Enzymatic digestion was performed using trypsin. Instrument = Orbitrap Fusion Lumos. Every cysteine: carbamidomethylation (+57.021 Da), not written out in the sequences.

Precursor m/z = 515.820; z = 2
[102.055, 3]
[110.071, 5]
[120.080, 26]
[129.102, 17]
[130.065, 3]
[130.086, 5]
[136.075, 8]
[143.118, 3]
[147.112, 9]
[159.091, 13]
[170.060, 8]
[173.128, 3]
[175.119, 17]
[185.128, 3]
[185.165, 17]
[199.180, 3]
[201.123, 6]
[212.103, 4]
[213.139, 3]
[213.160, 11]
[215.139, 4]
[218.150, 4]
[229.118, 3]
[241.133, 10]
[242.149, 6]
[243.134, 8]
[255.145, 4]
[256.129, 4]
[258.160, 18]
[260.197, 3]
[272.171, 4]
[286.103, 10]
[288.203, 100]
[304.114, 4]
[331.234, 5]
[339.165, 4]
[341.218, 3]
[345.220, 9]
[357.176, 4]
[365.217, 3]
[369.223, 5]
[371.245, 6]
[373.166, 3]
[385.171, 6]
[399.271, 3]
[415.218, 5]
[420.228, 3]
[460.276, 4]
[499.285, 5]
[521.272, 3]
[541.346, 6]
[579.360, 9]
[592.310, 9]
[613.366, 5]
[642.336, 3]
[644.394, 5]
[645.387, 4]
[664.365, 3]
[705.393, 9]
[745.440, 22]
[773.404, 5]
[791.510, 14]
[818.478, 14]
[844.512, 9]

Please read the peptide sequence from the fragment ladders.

Neutral precursor mass: 1029.625 Da, from m/z 515.820 at charge 2+.

Starting from water plus a proton (19.018), the y series reads from the C-terminus:
y1 147.112: +128.094 = K
y2 260.197: +113.085 = L/I
y3 420.228: +160.031 = C(+57.02)
y4 521.272: +101.044 = T
y5 592.310: +71.038 = A
y6 705.393: +113.083 = L/I
y7 818.478: +113.085 = L/I
Subtracting the last y ion from MH+: 212.15 = maybe L/I + V; order not shown

Putting the steps together: <212.15>LLATCLK. This is not a full sequence. Each L may be isoleucine.

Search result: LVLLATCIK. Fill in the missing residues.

LV accounts for the 212.15 gap (calc. 212.152).
Total: 1029.626 Da calculated, 1029.625 Da from the precursor.

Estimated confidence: confident, 99%
Interpreted peaks:
- y1-H2O, 129.102
- y1-NH3, 130.086
- y1, 147.112
- a2, 185.165
- b2, 213.160
- y2, 260.197
- y3, 420.228
- y4, 521.272
- y5, 592.310
- y6, 705.393
- y7, 818.478